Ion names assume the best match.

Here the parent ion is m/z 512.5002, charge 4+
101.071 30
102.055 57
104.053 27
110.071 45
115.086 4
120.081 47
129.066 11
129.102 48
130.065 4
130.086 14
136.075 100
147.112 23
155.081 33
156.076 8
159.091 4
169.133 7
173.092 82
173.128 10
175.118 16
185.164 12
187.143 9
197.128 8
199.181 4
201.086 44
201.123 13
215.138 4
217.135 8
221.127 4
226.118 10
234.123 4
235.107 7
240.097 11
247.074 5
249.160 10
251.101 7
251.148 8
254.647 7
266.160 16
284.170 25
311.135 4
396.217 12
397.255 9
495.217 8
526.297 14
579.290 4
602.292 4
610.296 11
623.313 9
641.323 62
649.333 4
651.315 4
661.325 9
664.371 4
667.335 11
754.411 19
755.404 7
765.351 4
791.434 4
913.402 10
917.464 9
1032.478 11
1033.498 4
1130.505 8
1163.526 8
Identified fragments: 147.112 y1+ +K, 284.170 y2+ +H, 397.255 y3+ +L, 526.297 y4+ +E, 641.323 y5+ +D, 754.411 y6+ +I, 917.464 y7+ +Y, 1163.526 y9+ +MD, 201.086 b2+ +AE, 1130.505 b10+, 129.102 y1-H2O+, 130.086 y1-NH3+, 266.160 y2-H2O+, 254.647 y4-H2O++, 623.313 y5-H2O+, 311.135 b3-H2O+, 173.092 a2+, 247.074 int MD, 251.148 int LH, 495.217 int DELH, 101.071 Q immonium, 102.055 E immonium, 104.053 M immonium, 110.071 H immonium, 136.075 Y immonium
Sequence: AEQAENKLMDYIDELHK (99%)
PTMs: none
Elemental formula: C88H139N23O31S
Monoisotopic mass: 2045.9728 Da
Protein: Leucine-rich repeat and coiled-coil domain-containing protein 1 (LRRCC1, Q9C099)
Organism: Homo sapiens
Neutral mass: 2045.972 Da
Residues the ladder does not order: A1-E2, Q3-L8, M9-D10

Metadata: The sample under study is from Homo sapiens. Sample details: material: ejaculated spermatozoa. Peptides were produced with trypsin as the protease. Fragmentation method: HCD.